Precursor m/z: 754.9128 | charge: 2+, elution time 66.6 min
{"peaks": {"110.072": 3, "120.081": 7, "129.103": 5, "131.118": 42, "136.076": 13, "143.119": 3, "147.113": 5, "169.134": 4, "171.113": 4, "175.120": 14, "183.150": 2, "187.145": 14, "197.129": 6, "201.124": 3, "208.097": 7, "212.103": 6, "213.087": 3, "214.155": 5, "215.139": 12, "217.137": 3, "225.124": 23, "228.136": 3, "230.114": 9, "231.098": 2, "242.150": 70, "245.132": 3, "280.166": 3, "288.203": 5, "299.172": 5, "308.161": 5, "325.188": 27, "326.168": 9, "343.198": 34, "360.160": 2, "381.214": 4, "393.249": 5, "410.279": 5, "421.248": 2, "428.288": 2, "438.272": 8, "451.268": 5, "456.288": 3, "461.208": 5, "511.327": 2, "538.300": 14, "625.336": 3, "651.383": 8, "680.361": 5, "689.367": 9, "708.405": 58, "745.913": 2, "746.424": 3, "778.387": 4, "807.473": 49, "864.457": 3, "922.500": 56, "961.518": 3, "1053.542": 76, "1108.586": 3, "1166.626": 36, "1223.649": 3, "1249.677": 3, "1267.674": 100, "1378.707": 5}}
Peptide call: LQTLMDVGLSYIR [99%]
PTMs: none; Monoisotopic mass: 1507.8069 Da; Precursor error: +2.8 ppm; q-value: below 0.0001; From protein: UvrABC system protein A (uvrA, A0A6L9JT17); Neutral mass: 1507.811 Da; Residues whose order the peaks leave open: L1-Q2
Peak identities: imm Y 136.076, internal-GL-CO 143.119, internal-GL 171.113, y1 175.120, internal-TL-CO 187.145, internal-TL-H2O 197.129, internal-LS 201.124, internal-QT-H2O 212.103, a2 214.155, internal-TL 215.139, internal-LM-CO 217.137, b2-NH3 225.124, internal-QT 230.114, b2 242.150, internal-LM 245.132, y2 288.203, b3-H2O 325.188, b3-NH3 326.168, b3 343.198, internal-LMD 360.160, b4-H2O 438.272, y3 451.268, internal-TLMD 461.208, y4 538.300, y11-H2O++ 625.336, y5 651.383, y12-H2O++ 689.367, y6 708.405, precursor-H2O++ 745.913, precursor-H2O++ 13C 746.424, y7 807.473, y8 922.500, y9 1053.542, y10 1166.626, y11 1267.674, y12-NH3 1378.707

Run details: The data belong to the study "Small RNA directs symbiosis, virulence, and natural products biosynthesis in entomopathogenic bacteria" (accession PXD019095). The material is from Photorhabdus laumondii. Digest: trypsin. The measurements were made on Q Exactive.